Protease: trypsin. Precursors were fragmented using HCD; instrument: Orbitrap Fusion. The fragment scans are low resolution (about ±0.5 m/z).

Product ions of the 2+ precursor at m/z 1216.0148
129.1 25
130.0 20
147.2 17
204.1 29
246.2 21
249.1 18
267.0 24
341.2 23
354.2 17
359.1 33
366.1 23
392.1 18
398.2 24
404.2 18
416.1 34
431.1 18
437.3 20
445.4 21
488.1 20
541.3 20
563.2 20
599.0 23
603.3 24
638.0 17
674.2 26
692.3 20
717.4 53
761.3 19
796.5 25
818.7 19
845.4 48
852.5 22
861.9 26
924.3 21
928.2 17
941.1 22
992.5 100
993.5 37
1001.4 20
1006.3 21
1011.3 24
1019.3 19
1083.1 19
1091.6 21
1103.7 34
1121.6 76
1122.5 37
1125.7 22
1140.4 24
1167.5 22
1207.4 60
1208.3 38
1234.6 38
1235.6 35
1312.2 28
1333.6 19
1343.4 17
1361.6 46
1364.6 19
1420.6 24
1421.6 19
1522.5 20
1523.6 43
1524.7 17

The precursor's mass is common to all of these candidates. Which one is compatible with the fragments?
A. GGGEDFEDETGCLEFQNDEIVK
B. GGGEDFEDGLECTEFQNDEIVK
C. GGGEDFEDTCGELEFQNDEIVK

Answer: C

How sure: 99%
Peak assignments: 129.1 y1-18, 147.2 y1, 246.2 y2, 341.2 y3-18, 359.1 y3, 398.2 b5-18, 416.1 b5, 563.2 b6, 603.3 y5, 674.2 b7-18, 692.3 b7, 717.4 y6, 845.4 y7, 992.5 y8, 993.5 y8+i, 1011.3 b10, 1121.6 y9, 1122.5 y9+i, 1207.4 parent-18^2, 1234.6 y10, 1235.6 y10+i, 1420.6 y12, 1421.6 y12+i, 1523.6 y13, 1524.7 y13+i